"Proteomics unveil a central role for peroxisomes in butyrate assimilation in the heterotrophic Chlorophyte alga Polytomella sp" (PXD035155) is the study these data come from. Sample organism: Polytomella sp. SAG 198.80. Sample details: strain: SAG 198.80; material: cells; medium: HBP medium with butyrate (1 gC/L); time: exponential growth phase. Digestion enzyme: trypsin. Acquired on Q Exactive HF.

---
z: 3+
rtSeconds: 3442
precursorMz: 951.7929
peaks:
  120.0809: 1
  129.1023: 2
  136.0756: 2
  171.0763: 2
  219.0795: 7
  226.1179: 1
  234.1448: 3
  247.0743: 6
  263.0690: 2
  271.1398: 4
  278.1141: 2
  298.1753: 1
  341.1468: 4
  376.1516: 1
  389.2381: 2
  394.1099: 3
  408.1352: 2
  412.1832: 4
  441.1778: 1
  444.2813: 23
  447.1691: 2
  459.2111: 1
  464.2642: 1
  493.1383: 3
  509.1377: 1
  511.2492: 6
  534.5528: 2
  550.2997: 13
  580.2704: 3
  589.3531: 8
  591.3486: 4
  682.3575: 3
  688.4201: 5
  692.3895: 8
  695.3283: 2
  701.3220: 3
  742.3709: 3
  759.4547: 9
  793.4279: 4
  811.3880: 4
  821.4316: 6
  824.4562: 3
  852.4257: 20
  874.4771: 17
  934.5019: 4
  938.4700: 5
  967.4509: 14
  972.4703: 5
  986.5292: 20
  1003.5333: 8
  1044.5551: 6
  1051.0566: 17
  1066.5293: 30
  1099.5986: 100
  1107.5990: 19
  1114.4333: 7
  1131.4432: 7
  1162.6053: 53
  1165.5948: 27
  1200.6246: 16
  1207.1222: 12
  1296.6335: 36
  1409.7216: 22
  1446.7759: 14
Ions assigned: y2 +SK at 234.1448, y4 +PL at 444.2813, y5 +F at 591.3486, y6 +T at 692.3895, y7 +E at 821.4316, y10 +PMI at 1162.6053, y13 +GVK at 1446.7759, y18 2+ at 986.5292, y19 2+ +E at 1051.0566, y20 2+ +L at 1107.5990, b2 +DM at 247.0743, b3 +M[+15.9949] at 394.1099, b4 +D at 509.1377, y1-H2O at 129.1023, a2 at 219.0795, int(PLS) at 298.1753, imm. F at 120.0809
Putative IDs:
  DMM[+15.9949]DMLEFAGLHGVKPMIETFPLSK - 65%
  DM[+15.9949]MDMLEFAGLHGVKPMIETFPLSK - 20%
  DMMDM[+15.9949]LEFAGLHGVKPMIETFPLSK - 10%
Positional isomers that this scan does not fully resolve.
Source protein: Enoyl reductase (ER) domain-containing protein (PPAR00522_LOCUS15430, A0A7S0VAU5) | Location: 375-399